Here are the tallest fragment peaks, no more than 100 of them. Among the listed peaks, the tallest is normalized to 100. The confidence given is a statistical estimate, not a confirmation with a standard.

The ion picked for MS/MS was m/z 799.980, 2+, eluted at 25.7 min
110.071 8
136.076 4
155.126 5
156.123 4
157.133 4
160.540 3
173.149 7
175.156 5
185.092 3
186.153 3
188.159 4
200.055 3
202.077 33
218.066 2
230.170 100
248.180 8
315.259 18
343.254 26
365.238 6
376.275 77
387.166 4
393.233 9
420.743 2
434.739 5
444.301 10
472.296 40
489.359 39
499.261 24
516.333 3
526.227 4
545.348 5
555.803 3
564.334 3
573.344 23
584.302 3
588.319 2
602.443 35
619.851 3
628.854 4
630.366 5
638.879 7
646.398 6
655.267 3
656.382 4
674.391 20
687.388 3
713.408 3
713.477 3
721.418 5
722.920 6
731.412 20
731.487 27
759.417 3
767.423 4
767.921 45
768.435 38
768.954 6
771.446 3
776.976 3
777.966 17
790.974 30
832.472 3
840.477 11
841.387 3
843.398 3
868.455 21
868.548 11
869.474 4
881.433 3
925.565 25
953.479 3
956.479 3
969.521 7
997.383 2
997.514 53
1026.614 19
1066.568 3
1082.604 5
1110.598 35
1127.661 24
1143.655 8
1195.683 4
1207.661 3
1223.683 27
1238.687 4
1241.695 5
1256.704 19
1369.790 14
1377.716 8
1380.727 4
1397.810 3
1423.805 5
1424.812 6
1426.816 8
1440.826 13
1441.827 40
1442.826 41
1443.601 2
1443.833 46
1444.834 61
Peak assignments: 110.07 is imm. H; 230.17 is cleaved tag; 315.26 is a1; 343.25 is b1; 376.28 is y1; 434.74 is b6(2+); 444.30 is a2; 472.30 is b2; 489.36 is y2; 499.26 is b7(2+); 545.35 is a3; 555.80 is b8(2+); 564.33 is y8(2+); 573.34 is b3; 602.44 is y3; 619.85 is y9-18(2+); 628.85 is y9(2+); 646.40 is a4; 656.38 is b4-18; 674.39 is b4; 713.41 is b5-18; 713.48 is y4-18; 731.41 is b5; 731.49 is y4; 790.97 is p-18(2+); 868.55 is y5; 925.57 is y6; 969.52 is a7; 997.51 is b7; 1026.61 is y7; 1082.60 is a8; 1110.60 is b8; 1127.66 is y8; 1195.68 is a9; 1223.68 is b9; 1238.69 is y9-18; 1256.70 is y9
Assignment: [+229.1629]-LETTGHEIIK[+229.1629] 0.99
Mods: a TMT 6/10/11-plex tag on the N-terminus and a TMT 6/10/11-plex tag on K10; Formula: C66[13C]8H125N15[15N]2O21; Backbone bonds with an ion: 9 of 9; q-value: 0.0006; Neutral mass: 1597.945 Da; Residues whose order the peaks leave open: none

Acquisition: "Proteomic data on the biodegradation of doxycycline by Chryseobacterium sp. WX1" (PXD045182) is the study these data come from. In terms of species, the sample is from Chryseobacterium sp. P567. Sample conditions: strain: WX1; material: cells; time: 24 h; medium: doxycycline degradation medium. Proteolytic enzyme: trypsin. Instrument: Orbitrap Exploris 480; fragmentation: HCD.